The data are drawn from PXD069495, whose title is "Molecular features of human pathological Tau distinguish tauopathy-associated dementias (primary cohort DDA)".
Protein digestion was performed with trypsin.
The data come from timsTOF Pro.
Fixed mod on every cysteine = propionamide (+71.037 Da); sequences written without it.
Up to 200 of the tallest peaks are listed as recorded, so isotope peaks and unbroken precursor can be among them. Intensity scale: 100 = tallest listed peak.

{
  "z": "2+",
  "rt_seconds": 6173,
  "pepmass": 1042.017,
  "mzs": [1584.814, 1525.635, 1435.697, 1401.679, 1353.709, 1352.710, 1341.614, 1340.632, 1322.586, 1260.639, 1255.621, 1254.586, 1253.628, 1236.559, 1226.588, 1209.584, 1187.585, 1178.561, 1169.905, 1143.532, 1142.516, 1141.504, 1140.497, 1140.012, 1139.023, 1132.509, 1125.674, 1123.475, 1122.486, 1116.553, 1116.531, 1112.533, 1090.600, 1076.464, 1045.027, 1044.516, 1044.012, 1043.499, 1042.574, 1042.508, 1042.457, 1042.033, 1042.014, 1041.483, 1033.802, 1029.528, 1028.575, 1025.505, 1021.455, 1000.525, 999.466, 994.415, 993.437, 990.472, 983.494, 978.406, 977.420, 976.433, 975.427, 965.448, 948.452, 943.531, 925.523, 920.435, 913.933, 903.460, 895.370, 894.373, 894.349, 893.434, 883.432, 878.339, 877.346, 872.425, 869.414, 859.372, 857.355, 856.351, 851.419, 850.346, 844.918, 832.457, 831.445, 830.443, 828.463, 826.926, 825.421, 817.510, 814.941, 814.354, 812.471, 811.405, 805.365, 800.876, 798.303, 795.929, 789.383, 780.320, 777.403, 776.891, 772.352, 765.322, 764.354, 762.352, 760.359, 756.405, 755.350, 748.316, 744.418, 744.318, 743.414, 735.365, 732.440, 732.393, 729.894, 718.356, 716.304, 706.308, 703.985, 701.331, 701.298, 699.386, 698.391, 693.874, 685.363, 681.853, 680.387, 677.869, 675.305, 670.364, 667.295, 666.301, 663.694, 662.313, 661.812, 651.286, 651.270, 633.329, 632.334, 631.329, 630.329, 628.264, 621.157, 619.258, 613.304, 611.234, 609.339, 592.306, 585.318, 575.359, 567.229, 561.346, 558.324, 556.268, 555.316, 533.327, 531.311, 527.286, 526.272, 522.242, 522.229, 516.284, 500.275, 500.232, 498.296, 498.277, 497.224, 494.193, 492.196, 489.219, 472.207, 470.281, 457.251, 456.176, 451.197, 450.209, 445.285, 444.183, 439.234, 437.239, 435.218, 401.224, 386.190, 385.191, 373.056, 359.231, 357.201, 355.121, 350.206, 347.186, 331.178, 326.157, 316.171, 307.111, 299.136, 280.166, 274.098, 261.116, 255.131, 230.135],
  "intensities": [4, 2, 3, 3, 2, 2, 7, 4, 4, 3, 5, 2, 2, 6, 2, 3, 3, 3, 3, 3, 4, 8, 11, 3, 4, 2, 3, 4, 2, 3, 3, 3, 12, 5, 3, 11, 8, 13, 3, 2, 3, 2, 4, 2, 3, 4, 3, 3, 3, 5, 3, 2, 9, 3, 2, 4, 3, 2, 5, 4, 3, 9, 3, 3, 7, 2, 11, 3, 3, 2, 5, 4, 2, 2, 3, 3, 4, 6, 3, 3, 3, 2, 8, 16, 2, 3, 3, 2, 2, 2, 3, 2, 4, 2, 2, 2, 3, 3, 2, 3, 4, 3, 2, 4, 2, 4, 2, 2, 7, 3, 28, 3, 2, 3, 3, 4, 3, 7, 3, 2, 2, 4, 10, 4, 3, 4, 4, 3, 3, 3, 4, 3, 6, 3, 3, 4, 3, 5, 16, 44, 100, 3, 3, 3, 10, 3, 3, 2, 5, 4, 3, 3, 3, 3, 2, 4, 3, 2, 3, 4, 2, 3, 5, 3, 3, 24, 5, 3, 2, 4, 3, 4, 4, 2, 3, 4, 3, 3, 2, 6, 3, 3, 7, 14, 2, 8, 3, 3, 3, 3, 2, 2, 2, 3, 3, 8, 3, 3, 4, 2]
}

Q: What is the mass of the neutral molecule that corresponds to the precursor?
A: With 1.00728 as the proton mass, (m/z − 1.00728) × 2 = 2082.019 Da.

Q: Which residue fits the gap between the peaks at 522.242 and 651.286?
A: Spacing 129.044 -> glutamate (E), residue mass 129.043.

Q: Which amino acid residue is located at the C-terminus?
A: N, that is, asparagine.

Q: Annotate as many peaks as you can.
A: 359.23 = y3 +ILN, 630.33 = y5 +PC, 743.41 = y6 +L, 830.44 = y7 +S, 943.53 = y8 +L, 1090.60 = y9 +F, 522.24 = b5, 651.29 = b6 +E, 765.32 = b7 +N, 894.37 = b8 +E, 993.44 = b9 +V, 1140.50 = b10 +F, 1340.63 = b12 +LS, 613.30 = y5-NH3, 925.52 = y8-H2O, 877.35 = b8-NH3, 975.43 = b9-H2O, 1122.49 = b10-H2O, 1123.48 = b10-NH3, 1236.56 = b11-NH3, 1322.59 = b12-H2O, 1435.70 = b13-H2O, 965.45 = a9, 1042.01 = prec²⁺, 385.19 = LPC internal, 401.22 = CIL internal, 472.21 = ENEV internal, 498.28 = LPCI internal, 631.33 = y5 13C, 632.33 = y5 13C2, 744.42 = y6 13C, 831.45 = y7 13C, 976.43 = b9-H2O 13C, 1042.51 = prec²⁺ 13C, 1141.50 = b10 13C, 1142.52 = b10 13C2

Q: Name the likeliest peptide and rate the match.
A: GMYGIENEVFLSLPCILN, 0.99

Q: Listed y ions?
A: y3, y5, y6, y7, y8 and y9.